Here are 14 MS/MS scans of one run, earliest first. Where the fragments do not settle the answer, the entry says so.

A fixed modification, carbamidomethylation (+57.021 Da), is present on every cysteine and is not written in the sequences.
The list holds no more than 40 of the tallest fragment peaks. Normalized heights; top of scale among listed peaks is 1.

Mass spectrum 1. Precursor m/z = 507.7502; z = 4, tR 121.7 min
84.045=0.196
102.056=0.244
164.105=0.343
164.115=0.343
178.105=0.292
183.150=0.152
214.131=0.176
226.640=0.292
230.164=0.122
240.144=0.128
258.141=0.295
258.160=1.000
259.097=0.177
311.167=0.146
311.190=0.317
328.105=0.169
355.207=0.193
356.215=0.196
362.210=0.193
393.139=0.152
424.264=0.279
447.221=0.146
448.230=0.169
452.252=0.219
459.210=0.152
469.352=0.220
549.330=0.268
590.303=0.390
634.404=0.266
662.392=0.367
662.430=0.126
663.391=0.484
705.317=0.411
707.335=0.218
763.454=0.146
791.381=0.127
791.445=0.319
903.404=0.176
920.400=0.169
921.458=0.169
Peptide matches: no peptide assigned
Neutral mass: 2026.972 Da

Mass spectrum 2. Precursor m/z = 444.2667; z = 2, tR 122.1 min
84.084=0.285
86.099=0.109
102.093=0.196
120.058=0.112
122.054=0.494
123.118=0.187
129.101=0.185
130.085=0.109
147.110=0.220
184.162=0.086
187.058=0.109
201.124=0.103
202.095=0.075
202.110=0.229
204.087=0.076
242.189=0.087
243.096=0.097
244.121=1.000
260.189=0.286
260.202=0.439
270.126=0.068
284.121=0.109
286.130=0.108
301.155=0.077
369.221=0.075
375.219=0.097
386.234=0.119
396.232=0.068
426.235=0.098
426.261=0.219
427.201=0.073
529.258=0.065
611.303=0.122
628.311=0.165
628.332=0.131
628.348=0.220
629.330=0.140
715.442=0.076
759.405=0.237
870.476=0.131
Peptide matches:
1. KGDIVDIK (80%)
2. KDGEVVLK (5%)
Neutral mass: 886.519 Da
Assignments, assuming the first: y2 (260.20), y7 (759.41), y1 (147.11), y1-H2O (129.10), b6 (628.33), b6-NH3 (611.30), imm L/I (86.10), y1-NH3 (130.09), b3-NH3 (284.12), y3 (375.22), y2-H2O (242.19), b3 (301.16), b4-H2O (396.23)

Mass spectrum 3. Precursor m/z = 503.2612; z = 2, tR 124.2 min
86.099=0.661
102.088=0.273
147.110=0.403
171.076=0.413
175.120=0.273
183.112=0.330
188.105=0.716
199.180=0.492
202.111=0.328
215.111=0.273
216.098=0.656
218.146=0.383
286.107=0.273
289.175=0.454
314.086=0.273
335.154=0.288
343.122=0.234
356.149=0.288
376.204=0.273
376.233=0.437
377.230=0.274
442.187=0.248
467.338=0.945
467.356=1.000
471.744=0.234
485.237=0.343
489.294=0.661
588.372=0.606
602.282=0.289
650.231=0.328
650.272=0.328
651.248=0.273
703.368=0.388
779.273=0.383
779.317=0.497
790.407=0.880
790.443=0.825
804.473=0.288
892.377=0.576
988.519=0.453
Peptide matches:
1. NTSDVISAAK (85%)
PTMs: none
Precursor error: -6.0 ppm
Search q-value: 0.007
Neutral mass: 1004.508 Da
Assignments: y8 (790.44), a2 (188.11), imm L/I (86.10), y5 (489.29), b2 (216.10), y6 (588.37), y4 (376.23), y1 (147.11), y2 (218.15), b3-NH3 (286.11)

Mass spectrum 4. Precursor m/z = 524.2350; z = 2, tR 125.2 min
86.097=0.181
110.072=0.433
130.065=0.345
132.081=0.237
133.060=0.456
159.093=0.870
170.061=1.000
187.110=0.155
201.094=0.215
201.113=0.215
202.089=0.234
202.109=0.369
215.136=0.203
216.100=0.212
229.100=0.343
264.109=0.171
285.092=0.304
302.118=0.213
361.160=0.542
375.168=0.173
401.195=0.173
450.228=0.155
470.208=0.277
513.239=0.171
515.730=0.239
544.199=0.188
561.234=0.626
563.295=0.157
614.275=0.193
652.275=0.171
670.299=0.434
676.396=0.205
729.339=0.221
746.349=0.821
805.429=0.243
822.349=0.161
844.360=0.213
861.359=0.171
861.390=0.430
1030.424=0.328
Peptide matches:
1. WDGKPSPM(+15.99)N (75%)
2. WDGKP(+15.99)SPMN (15%)
Neutral mass: 1046.455 Da
Assignments, assuming the first: imm W (159.09), y7 (746.35), y5 (561.23), y1 (133.06), y8 (861.39), b4-NH3 (470.21), precursor-NH3++ (515.73), y7-NH3 (729.34), b2 (302.12), y8-NH3 (844.36), y2-CH4SO (216.10), y5-NH3 (544.20)

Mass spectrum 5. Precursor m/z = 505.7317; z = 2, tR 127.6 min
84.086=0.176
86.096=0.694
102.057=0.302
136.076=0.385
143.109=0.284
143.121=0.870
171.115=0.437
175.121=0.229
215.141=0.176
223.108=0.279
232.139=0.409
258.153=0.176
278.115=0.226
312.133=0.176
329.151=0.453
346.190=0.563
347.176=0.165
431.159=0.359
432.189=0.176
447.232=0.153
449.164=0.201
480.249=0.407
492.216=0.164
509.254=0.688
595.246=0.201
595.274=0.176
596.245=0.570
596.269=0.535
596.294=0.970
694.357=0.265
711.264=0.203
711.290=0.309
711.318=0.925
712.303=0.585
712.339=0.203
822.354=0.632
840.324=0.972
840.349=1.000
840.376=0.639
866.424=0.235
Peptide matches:
1. GLEDSYNGR (98%)
PTMs: none
Precursor error: +2.3 ppm
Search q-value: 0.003
Neutral mass: 1009.449 Da
Assignments: y7 (840.35), y6 (711.32), a2 (143.12), imm L/I (86.10), y4 (509.25), y7-H2O (822.35), y3 (346.19), y5 (596.27), y3-NH3 (329.15), b2 (171.12), y2 (232.14), imm Y (136.08), imm E (102.06), y1 (175.12), internal YN (278.12), y4-NH3 (492.22)

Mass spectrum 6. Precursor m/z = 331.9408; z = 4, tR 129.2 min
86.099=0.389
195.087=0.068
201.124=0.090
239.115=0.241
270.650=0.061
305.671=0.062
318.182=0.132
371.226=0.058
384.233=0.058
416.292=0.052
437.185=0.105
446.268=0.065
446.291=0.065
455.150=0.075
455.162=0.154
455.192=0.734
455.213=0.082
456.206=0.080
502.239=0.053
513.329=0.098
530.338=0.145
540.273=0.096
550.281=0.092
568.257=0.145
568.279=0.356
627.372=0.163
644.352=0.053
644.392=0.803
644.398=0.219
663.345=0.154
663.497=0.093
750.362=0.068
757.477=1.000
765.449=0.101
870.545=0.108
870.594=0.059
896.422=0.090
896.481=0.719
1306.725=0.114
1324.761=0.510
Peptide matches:
1. THTDLINNLRK (90%)
PTMs: none
Precursor error: +6.2 ppm
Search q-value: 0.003
Neutral mass: 1323.734 Da
Assignments: y6 (757.48), y5 (644.39), b4 (455.19), imm L/I (86.10), b5 (568.28), b2 (239.12), y5-NH3 (627.37), b6-H2O (663.35), y4 (530.34), y7 (870.55), b4-H2O (437.19), y4-NH3 (513.33), a5 (540.27), b5-H2O (550.28), b8++ (455.21), internal NLR (384.23), y3 (416.29)

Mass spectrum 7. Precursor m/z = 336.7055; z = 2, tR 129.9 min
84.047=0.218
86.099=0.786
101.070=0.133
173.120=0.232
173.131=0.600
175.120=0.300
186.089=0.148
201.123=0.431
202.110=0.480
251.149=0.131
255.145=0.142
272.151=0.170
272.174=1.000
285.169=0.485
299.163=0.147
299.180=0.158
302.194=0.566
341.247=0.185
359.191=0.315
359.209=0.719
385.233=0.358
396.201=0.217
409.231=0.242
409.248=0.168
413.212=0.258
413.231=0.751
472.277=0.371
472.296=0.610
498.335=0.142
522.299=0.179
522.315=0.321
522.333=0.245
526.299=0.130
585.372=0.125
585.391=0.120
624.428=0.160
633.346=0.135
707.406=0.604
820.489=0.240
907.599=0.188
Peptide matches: no reliable match
Neutral mass: 671.396 Da

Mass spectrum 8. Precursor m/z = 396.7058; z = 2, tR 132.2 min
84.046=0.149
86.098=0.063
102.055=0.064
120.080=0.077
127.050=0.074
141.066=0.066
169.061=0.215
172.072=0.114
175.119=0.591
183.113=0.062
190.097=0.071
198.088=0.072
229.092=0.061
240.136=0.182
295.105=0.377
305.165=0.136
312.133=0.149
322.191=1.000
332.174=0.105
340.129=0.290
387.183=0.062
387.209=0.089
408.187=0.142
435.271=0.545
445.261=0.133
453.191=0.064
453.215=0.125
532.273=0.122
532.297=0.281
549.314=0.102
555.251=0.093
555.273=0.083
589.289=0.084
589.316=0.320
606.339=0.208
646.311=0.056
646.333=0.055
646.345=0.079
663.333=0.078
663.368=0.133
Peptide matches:
1. EGGNLFR (98%)
PTMs: none
Precursor error: +5.6 ppm
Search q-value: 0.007
Neutral mass: 791.397 Da
Assignments: y2 (322.19), y1 (175.12), y3 (435.27), y5-NH3 (589.32), b4-H2O (340.13), y4-NH3 (532.30), b2-H2O (169.06), y5 (606.34), imm E-H2O (84.05), y2-NH3 (305.17), y6 (663.37), b5-H2O (453.22), internal GN (172.07), y4 (549.31), imm F (120.08), a1 (102.06), imm L/I (86.10), internal GGN (229.09), y6-NH3 (646.33)

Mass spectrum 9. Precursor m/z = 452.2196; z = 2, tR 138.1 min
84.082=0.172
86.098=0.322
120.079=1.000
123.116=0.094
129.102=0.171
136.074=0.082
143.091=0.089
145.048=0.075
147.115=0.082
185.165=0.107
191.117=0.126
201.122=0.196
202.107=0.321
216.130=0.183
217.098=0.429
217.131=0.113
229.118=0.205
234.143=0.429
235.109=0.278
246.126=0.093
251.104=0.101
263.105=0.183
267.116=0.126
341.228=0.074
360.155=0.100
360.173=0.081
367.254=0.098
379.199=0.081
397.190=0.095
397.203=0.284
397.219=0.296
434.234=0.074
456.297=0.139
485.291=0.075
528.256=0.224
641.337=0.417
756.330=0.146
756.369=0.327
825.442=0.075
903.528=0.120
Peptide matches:
1. FDLMYSK (95%)
PTMs: none
Precursor error: +4.3 ppm
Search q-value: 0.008
Neutral mass: 902.425 Da
Assignments: imm F (120.08), y2 (234.14), y5 (641.34), y6 (756.37), imm L/I (86.10), y3 (397.20), a2 (235.11), y4 (528.26), internal DL (229.12), internal DL-CO (201.12), b2 (263.11), y2-H2O (216.13), imm K-NH3 (84.08), y1-H2O (129.10), internal YS (251.10), imm Y (136.07), y1 (147.12), y3-H2O (379.20)

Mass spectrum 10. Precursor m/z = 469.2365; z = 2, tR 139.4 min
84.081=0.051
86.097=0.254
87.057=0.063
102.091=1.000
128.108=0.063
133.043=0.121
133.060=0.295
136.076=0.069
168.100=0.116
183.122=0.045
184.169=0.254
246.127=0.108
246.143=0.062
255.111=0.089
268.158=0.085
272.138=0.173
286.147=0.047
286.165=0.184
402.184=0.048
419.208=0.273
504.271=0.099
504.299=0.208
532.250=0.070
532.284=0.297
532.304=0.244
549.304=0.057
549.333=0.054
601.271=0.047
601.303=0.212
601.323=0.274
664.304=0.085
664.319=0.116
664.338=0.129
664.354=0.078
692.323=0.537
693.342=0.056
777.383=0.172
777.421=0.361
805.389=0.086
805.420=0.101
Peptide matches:
1. RDFLCLN (90%)
PTMs: only the fixed ones
Precursor error: +10.3 ppm
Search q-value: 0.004
Neutral mass: 936.458 Da
Assignments: b5 (692.32), b4 (532.28), y1 (133.06), b3 (419.21), imm L/I (86.10), b2 (272.14), imm C(cam) (133.04), a5 (664.32), b2-NH3 (255.11), b6 (805.39), imm N (87.06), y2 (246.14), b3-NH3 (402.18)

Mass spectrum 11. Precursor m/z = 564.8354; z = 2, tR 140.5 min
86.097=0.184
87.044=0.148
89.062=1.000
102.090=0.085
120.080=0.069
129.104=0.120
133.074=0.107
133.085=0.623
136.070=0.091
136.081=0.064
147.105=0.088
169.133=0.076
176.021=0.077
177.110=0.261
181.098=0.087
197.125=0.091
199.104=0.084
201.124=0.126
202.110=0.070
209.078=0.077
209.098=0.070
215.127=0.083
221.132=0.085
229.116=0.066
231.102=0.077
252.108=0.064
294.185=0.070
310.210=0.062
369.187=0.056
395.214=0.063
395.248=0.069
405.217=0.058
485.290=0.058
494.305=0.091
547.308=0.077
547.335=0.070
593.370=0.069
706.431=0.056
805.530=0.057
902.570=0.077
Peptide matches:
1. EPPVLVVTFK (90%)
PTMs: none
Precursor error: -2.5 ppm
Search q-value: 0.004
Neutral mass: 1127.656 Da
Assignments: imm L/I (86.10), y1-H2O (129.10), y4 (494.31), a2 (199.10), y8 (902.57), b2-H2O (209.10), y2 (294.19), imm F (120.08), y5 (593.37), y3 (395.21), b4-H2O (405.22), y7 (805.53), y6 (706.43)

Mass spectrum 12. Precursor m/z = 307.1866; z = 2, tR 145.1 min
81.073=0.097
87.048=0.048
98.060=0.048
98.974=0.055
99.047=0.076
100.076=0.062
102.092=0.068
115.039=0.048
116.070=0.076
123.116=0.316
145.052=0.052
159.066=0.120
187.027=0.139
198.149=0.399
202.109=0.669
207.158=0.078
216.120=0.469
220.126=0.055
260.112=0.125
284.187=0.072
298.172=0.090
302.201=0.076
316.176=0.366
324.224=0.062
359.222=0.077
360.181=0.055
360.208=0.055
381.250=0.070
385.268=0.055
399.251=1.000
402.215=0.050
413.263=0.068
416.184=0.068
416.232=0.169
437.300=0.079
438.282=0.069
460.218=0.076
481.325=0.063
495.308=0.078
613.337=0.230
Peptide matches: no peptide assigned
Neutral mass: 612.359 Da

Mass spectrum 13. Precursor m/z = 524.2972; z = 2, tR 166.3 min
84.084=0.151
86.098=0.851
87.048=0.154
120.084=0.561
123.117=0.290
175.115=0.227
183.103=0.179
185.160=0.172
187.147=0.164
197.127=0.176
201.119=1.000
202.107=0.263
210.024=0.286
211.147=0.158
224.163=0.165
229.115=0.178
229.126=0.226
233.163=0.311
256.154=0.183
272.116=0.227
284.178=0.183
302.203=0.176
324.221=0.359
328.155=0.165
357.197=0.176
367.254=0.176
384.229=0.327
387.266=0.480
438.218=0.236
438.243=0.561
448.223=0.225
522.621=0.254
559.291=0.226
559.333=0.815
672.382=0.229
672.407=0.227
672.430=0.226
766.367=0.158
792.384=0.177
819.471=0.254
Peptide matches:
1. DLFIGDVIR (85%)
PTMs: none
Precursor error: +3.6 ppm
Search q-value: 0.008
Neutral mass: 1046.580 Da
Assignments: a2 (201.12), imm L/I (86.10), y5 (559.33), imm F (120.08), y3 (387.27), y7 (819.47), y1 (175.12), y6 (672.41), b2 (229.12)

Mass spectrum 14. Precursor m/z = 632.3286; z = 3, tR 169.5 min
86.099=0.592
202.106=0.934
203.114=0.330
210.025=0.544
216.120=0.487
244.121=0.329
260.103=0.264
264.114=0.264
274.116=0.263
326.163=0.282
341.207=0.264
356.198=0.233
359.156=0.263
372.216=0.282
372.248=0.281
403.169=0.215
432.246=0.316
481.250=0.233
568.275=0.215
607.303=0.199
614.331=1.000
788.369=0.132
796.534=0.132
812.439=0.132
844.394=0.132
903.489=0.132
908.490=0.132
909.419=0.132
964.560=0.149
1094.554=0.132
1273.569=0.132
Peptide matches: unidentified
Neutral mass: 1893.964 Da

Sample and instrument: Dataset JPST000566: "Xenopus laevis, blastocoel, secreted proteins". The sample originates from Xenopus laevis. Proteome analysis of blastocoel fluid from Xenopus laevis embryos to identify secreted proteins, using sensitive nanoLC-MS/MS with miniaturized spray columns. Protease for the digest: trypsin.